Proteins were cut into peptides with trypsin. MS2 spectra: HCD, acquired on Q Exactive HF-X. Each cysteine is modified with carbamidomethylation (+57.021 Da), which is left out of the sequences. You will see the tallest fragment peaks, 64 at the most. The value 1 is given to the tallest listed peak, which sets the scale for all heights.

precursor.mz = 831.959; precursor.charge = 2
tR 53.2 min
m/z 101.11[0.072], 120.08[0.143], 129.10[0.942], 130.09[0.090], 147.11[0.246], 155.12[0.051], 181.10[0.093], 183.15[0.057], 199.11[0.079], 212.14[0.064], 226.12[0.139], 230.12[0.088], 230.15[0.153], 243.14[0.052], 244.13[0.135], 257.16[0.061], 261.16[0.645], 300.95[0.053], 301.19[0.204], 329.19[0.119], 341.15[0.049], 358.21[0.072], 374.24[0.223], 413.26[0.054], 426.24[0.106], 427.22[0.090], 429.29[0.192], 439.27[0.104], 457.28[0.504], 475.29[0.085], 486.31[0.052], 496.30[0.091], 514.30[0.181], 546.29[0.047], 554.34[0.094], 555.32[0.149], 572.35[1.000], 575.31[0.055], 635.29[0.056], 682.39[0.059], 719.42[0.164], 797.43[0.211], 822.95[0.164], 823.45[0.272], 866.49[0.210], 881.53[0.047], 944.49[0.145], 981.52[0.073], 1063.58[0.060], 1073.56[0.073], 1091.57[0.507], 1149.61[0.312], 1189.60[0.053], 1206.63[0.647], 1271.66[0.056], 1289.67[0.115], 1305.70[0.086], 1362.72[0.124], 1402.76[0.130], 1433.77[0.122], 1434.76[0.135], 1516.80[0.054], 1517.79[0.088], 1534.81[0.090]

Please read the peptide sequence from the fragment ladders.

Precursor record: m/z 831.959 | charge 2+ | neutral mass 1661.903 Da.

The y series is read from the C-terminus and starts from water plus a proton (19.018):
y1 147.11: +128.09 = K
y2 261.16: +114.05 = N
y3 374.24: +113.08 = L/I
y4 475.29: +101.05 = T
y5 572.35: +97.06 = P
y6 719.42: +147.07 = F
y7 866.49: +147.07 = F
y8 981.52: +115.03 = D
y10 1149.61: +168.09 = perhaps A + P (order unknown)
y11 1206.63: +57.02 = G
y12 1305.70: +99.07 = V
y13 1362.72: +57.02 = G
y14 1433.77: +71.05 = A
y15 1534.81: +101.04 = T
How far from the last y ion to MH+? 128.10 = K

The b ladder begins at 1.007 (a proton) and is read from the N-terminus:
b2 230.15: +229.14 = perhaps K + T (order unknown)
b3 301.19: +71.04 = A
b4 358.21: +57.02 = G
b5 457.28: +99.07 = V
b6 514.30: +57.02 = G
b8 682.39: +168.09 = perhaps A + P (order unknown)
b9 797.43: +115.04 = D
b10 944.49: +147.06 = F
b11 1091.57: +147.08 = F
b13 1289.67: +198.10 = perhaps P + T (order unknown)
b14 1402.76: +113.09 = L/I
b15 1516.80: +114.04 = N
Difference between MH+ less water and the last b ion: 128.10 = K

Reading, N- to C-terminus: KTAGVG[168.09]DFFPTLNK (unresolved stretches are given as masses). Leu and Ile weigh the same, so both are written L.

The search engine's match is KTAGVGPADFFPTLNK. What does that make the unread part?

PA weighs 168.090, for the gap of 168.09.
Whole peptide: calculated 1661.878 Da, measured 1661.903.

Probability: 99%
Fragment matches: 101.11: a1 | 120.08: imm. F | 129.10: y1-H2O | 130.09: y1-NH3 | 147.11: y1 | 181.10: int PT-H2O | 199.11: int PT | 212.14: b2-H2O | 226.12: int GPA | 230.12: int TAG | 230.15: b2 | 244.13: y2-NH3 | 261.16: y2 | 301.19: b3 | 329.19: int TLN | 341.15: int GPAD | 358.21: b4 | 374.24: y3 | 426.24: int PTLN | 429.29: a5 | 439.27: b5-H2O | 457.28: b5 | 475.29: y4 | 486.31: a6 | 496.30: b6-H2O | 514.30: b6 | 546.29: b11++ | 554.34: y5-H2O | 555.32: y5-NH3 | 572.35: y5 | 575.31: y10++ | 682.39: b8 | 719.42: y6 | 797.43: b9 | 822.95: p-H2O++ | 823.45: p-NH3++ | 866.49: y7 | 944.49: b10 | 981.52: y8 | 1073.56: b11-H2O | 1091.57: b11 | 1149.61: y10 | 1189.60: y11-NH3 | 1206.63: y11 | 1271.66: b13-H2O | 1289.67: b13 | 1305.70: y12 | 1362.72: y13 | 1402.76: b14 | 1433.77: y14 | 1434.76: y14 isotope | 1516.80: b15 | 1517.79: y15-NH3 | 1534.81: y15